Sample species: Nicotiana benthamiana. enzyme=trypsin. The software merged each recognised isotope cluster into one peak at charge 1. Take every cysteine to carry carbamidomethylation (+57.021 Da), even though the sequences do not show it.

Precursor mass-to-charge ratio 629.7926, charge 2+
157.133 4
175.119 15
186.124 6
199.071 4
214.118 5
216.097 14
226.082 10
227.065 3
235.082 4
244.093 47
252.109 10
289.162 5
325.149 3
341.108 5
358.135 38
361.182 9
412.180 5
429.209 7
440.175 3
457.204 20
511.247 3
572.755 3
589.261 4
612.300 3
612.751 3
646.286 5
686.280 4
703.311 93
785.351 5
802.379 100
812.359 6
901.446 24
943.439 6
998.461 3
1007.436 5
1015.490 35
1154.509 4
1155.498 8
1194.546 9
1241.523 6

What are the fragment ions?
[(175.119, "y(1)+"), (186.124, "int. NV-CO"), (214.118, "int. NV"), (216.097, "a(2)+"), (226.082, "b(2)-H2O+"), (227.065, "b(2)-NH3+"), (244.093, "b(2)+"), (289.162, "y(2)+"), (341.108, "b(3)-NH3+"), (358.135, "b(3)+"), (429.209, "a(4)+"), (440.175, "b(4)-NH3+"), (457.204, "b(4)+"), (646.286, "y(5)+"), (686.280, "y(6)-NH3+"), (703.311, "y(6)+"), (785.351, "y(7)-NH3+"), (802.379, "y(7)+"), (901.446, "y(8)+"), (998.461, "y(9)-NH3+"), (1015.490, "y(9)+")]

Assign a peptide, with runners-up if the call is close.
NENVVGNNENR
Assignment confidence: very high

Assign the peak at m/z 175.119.
For m/z 175.119, the assignment is y(1)+: the last residue (R), charge 1+.

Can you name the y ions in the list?
y1, y2, y5, y6, y7, y8 and y9.

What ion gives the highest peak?
That peak, m/z 802.379, is y(7)+: the last 7 residues (VGNNENR), charge 1+.

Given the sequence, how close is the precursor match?
The theoretical value, m/z 629.7922, yields a relative error of +0.7 ppm.